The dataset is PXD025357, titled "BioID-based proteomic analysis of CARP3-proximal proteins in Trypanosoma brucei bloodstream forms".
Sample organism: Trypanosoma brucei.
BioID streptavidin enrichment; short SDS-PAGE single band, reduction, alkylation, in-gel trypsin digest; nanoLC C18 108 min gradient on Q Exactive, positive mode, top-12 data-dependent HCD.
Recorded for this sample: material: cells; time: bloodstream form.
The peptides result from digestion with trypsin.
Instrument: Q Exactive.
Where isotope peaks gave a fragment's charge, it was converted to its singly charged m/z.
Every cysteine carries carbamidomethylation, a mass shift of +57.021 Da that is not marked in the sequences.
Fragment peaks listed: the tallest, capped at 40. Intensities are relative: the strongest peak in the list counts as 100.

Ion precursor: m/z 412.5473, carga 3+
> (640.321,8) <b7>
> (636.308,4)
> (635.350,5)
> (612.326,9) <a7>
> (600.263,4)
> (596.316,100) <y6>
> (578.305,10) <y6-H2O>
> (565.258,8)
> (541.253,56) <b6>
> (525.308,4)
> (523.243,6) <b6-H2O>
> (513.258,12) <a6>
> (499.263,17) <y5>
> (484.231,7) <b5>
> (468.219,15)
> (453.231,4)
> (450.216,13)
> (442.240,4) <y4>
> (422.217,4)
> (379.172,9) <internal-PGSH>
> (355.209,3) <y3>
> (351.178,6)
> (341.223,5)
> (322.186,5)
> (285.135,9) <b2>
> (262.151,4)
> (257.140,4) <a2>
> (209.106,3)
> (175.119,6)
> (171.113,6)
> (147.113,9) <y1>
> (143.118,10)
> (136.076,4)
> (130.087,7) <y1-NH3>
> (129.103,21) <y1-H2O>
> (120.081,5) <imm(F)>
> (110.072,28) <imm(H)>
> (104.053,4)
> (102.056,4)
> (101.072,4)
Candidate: HFGAAGVPGSHAK
Confidence in the match: very strong
Elemental formula: C55H82N18O15
Explained intensity: 73%
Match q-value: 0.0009
Protein match: Large ribosomal subunit protein eL18 (RPL18-A, P50885)
Residues: 158-170
Species: Trypanosoma brucei
Precursor neutral mass: 1234.620 Da